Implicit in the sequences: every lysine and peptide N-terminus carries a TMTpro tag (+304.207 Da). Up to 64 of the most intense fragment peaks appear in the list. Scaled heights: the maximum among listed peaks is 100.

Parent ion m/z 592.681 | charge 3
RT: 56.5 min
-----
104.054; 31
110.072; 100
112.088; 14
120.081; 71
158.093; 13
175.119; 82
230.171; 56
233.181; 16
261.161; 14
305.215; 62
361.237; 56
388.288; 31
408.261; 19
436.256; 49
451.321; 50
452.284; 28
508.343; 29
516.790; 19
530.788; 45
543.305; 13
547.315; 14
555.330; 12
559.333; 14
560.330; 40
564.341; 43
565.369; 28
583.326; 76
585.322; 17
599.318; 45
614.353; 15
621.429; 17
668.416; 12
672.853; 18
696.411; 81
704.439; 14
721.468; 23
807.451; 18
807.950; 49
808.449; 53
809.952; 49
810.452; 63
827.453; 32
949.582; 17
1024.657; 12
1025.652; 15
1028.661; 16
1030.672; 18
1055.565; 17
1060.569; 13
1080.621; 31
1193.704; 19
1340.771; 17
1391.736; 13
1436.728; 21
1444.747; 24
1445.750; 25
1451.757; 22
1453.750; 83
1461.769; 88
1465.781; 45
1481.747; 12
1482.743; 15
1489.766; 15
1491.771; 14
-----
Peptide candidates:
1. MFLMLDNKR 99%
Elemental formula: C67[13C]14H136N16[15N]4O19S2
Matched intensity: 36%
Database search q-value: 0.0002
Source protein: Signal transducer and activator of transcription 1 (Stat1, P42225)
Residues: 202-210
Neutral mass: 1775.021 Da
Residues the ladder does not order: L5-D6, N7-K8
Ions assigned: y1 = 175.119, b3 = 696.411, b2 = 583.326, F immonium = 120.081, tag ion = 305.215, y3++ = 361.237, b1 = 436.256, b4 = 827.453, y6 = 1080.621, M immonium = 104.054, y3 = 721.468, y7 = 1193.704, a1 = 408.261, y8 = 1340.771, y5 = 949.582, b6 = 1055.565, y3-NH3 = 704.439, R-NH3 immonium = 112.088, y1-NH3 = 158.093, a3 = 668.416, a2 = 555.330

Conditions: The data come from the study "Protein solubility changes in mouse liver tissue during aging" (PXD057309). Species of origin: Mus musculus. Proteolysis: trypsin. For these measurements the instrument was Orbitrap Exploris 480 and fragmentation was done by HCD.